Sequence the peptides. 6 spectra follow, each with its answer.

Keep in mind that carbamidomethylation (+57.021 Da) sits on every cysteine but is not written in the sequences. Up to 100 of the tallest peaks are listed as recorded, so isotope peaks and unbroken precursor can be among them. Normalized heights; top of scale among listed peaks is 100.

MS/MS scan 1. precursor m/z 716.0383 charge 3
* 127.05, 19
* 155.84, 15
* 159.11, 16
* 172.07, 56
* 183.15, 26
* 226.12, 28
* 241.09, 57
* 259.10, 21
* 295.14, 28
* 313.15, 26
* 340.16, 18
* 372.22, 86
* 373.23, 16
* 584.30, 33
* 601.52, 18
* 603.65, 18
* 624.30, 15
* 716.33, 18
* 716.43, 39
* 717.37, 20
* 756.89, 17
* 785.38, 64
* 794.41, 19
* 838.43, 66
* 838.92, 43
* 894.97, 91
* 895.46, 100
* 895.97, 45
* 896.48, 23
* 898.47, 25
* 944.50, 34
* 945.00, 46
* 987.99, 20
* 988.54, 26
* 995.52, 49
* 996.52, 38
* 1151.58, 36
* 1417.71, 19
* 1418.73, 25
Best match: GNSVLYRPYTPISNPDPQK, probability 0.99
Share of listed intensity explained: 61%; Order not fixed by the main ion series: G1-N2, R7-T10, S13-N14, P15-D16, P17-K19
Assignments: 172.07 (b2) | 226.12 (int PQ) | 241.09 (b3-H2O) | 259.10 (b3) | 340.16 (b4-H2O) | 372.22 (y3) | 373.23 (y3 M+1) | 584.30 (y5) | 756.89 (y13²⁺) | 785.38 (y7) | 838.43 (y14²⁺) | 838.92 (y14²⁺ M+1) | 894.97 (y15²⁺) | 898.47 (y8) | 944.50 (y16²⁺) | 945.00 (y16²⁺ M+1) | 995.52 (y9) | 996.52 (y9 M+1) | 1151.58 (b10)

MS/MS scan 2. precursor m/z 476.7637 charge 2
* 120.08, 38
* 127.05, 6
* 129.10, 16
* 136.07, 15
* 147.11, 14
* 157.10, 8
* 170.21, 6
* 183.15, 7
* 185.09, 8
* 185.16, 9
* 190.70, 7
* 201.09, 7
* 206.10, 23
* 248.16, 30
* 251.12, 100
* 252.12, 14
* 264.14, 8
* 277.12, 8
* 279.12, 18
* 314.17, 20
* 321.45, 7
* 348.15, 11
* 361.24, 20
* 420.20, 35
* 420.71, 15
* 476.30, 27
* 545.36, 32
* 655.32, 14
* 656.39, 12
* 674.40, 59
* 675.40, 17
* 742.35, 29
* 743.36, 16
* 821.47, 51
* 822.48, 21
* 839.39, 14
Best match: MFEALLTK, probability 0.99
Share of listed intensity explained: 64%; Order not fixed by the main ion series: A4-L5
Assignments: 120.08 (imm. F) | 129.10 (y1-H2O) | 147.11 (y1) | 201.09 (int EA) | 248.16 (y2) | 251.12 (a2) | 252.12 (a2 M+1) | 277.12 (int FE) | 279.12 (b2) | 314.17 (int EAL) | 348.15 (int FEA) | 361.24 (y3) | 545.36 (y5) | 656.39 (y6-H2O) | 674.40 (y6) | 821.47 (y7) | 822.48 (y7 M+1)

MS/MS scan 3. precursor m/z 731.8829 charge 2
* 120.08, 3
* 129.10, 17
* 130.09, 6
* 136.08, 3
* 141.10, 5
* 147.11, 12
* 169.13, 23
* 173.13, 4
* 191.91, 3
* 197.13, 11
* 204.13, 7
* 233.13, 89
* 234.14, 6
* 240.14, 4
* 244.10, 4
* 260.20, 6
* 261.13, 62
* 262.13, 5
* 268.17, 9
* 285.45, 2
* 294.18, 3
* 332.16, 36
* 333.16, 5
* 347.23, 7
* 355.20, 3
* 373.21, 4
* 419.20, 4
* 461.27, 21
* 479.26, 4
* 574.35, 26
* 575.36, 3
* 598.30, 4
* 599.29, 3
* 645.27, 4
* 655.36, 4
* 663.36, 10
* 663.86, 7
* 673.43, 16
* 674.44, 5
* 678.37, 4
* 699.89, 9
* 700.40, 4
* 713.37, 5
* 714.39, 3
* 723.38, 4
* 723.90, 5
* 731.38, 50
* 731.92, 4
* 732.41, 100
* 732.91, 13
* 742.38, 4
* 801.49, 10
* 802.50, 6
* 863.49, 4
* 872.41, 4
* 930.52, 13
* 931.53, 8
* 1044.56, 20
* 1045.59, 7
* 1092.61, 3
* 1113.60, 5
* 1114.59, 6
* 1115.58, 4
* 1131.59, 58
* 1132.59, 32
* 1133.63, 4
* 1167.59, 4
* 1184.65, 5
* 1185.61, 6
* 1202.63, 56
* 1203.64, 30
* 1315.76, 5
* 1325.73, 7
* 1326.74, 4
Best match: M[Oxidation]LASNEQVINSLK, probability 0.99
Share of listed intensity explained: 63%; Order not fixed by the main ion series: M1-L2
Assignments: 129.10 (y1-H2O) | 130.09 (y1-NH3) | 147.11 (y1) | 197.13 (b2-CH4SO) | 233.13 (a2) | 234.14 (a2 M+1) | 260.20 (y2) | 261.13 (b2) | 262.13 (b2 M+1) | 268.17 (b3-CH4SO) | 332.16 (b3) | 333.16 (b3 M+1) | 347.23 (y3) | 355.20 (b4-CH4SO) | 419.20 (b4) | 461.27 (y4) | 574.35 (y5) | 673.43 (y6) | 723.38 (precursor-NH3²⁺) | 801.49 (y7) | 802.50 (y7 M+1) | 930.52 (y8) | 931.53 (y8 M+1) | 1044.56 (y9) | 1113.60 (y10-H2O) | 1114.59 (y10-NH3) | 1115.58 (y10-NH3 M+1) | 1131.59 (y10) | 1132.59 (y10 M+1) | 1184.65 (y11-H2O) | 1185.61 (y11-NH3) | 1202.63 (y11) | 1203.64 (y11 M+1)

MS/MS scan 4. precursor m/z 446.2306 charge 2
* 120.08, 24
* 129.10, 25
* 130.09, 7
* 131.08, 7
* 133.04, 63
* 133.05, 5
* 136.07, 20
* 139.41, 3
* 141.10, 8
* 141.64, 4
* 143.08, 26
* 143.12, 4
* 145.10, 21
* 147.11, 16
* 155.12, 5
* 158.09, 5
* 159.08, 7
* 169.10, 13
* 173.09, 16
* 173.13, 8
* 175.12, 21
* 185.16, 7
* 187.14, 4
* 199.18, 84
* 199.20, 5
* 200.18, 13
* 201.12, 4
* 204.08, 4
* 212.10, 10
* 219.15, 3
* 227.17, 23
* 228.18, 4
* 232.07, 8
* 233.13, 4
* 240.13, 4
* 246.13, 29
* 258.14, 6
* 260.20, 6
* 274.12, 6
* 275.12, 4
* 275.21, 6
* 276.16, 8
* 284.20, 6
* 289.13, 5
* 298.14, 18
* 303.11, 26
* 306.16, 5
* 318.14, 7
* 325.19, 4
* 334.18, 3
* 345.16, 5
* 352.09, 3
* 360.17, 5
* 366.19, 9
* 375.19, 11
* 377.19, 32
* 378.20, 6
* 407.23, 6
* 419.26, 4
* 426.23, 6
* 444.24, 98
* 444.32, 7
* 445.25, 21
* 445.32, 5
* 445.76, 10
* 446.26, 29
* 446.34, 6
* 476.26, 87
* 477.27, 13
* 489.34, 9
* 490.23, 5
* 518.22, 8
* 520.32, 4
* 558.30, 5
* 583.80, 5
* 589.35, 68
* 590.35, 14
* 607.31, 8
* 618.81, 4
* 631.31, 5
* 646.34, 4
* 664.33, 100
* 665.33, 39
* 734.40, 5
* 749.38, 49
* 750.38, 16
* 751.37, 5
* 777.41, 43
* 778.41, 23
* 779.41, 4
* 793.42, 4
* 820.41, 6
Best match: AACLVAMR, probability 0.99
Share of listed intensity explained: 33%; Order not fixed by the main ion series: none
Assignments: 133.04 (imm. C(cam)) | 143.08 (b2) | 158.09 (y1-NH3) | 175.12 (y1) | 275.12 (a3) | 284.20 (int LVA) | 289.13 (y2-NH3) | 303.11 (b3) | 306.16 (y2) | 345.16 (int ACL) | 360.17 (y3-NH3) | 375.19 (y6²⁺) | 377.19 (y3) | 378.20 (y3 M+1) | 476.26 (y4) | 477.27 (y4 M+1) | 589.35 (y5) | 590.35 (y5 M+1) | 749.38 (y6) | 750.38 (y6 M+1) | 820.41 (y7)

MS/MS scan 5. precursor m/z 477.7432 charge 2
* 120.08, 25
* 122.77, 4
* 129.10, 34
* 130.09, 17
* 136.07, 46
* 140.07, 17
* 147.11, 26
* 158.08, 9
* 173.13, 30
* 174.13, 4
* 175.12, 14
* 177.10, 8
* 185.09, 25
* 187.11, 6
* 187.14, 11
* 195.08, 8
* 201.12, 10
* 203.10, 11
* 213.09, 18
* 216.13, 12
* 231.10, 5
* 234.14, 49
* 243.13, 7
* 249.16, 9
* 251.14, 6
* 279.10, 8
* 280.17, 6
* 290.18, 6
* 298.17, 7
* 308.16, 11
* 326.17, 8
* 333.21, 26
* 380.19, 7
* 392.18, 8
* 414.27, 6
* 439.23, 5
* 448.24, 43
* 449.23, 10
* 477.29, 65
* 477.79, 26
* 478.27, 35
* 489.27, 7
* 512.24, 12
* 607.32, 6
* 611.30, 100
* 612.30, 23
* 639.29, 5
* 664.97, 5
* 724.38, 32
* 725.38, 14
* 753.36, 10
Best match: ETIYDVSK, probability 0.99
Share of listed intensity explained: 52%; Order not fixed by the main ion series: E1-T2
Assignments: 129.10 (y1-H2O) | 130.09 (y1-NH3) | 136.07 (imm. Y) | 147.11 (y1) | 187.11 (int VS) | 203.10 (a2) | 213.09 (b2-H2O) | 216.13 (y2-H2O) | 231.10 (b2) | 234.14 (y2) | 279.10 (int YD) | 326.17 (b3-H2O) | 333.21 (y3) | 392.18 (int IYD) | 448.24 (y4) | 611.30 (y5) | 612.30 (y5 M+1) | 724.38 (y6)

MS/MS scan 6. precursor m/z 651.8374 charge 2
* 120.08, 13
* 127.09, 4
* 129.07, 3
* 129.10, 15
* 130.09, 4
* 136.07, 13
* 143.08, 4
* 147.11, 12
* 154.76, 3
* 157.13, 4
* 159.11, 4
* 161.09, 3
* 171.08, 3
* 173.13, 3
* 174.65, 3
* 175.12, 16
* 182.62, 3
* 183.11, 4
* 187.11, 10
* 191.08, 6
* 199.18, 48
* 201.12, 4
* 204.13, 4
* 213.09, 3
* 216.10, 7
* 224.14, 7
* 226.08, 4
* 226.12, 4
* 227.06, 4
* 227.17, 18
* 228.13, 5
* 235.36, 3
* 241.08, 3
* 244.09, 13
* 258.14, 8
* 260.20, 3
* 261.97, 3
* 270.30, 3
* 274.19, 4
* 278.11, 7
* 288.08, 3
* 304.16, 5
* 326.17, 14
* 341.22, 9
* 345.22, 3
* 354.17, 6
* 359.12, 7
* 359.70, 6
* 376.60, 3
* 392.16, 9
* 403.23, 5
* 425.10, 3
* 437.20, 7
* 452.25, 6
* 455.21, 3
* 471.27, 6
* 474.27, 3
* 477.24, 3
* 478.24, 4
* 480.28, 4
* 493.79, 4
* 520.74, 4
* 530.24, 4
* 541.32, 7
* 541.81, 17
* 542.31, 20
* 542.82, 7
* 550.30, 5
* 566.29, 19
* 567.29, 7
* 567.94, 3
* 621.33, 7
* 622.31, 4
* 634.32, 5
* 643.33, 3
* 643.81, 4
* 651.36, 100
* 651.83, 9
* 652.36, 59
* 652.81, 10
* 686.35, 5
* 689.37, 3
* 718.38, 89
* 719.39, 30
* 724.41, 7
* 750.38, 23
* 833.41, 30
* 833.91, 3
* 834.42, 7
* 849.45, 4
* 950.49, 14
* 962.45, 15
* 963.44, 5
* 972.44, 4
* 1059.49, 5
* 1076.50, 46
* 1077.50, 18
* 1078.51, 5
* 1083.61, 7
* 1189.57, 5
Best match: LLNEDPAFVER, probability 0.99
Share of listed intensity explained: 44%; Order not fixed by the main ion series: none
Assignments: 120.08 (imm. F) | 175.12 (y1) | 199.18 (a2) | 213.09 (int DP) | 216.10 (int NE-CO) | 226.08 (int NE-H2O) | 227.17 (b2) | 228.13 (int LN) | 244.09 (int NE) | 304.16 (y2) | 341.22 (b3) | 359.12 (int NED) | 359.70 (y6²⁺) | 403.23 (y3) | 452.25 (b4-H2O) | 530.24 (y9-NH3²⁺) | 550.30 (y4) | 621.33 (y5) | 643.33 (precursor-NH3²⁺) | 651.83 (precursor²⁺) | 718.38 (y6) | 719.39 (y6 M+1) | 833.41 (y7) | 834.42 (y7 M+1) | 962.45 (y8) | 1059.49 (y9-NH3) | 1076.50 (y9) | 1077.50 (y9 M+1) | 1078.51 (y9 M+2) | 1189.57 (y10)

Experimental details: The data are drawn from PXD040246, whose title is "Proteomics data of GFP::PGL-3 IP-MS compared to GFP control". Sample from Caenorhabditis elegans. Digestion: trypsin. The fragmentation method was HCD, and the measurements were made on Orbitrap Exploris 480.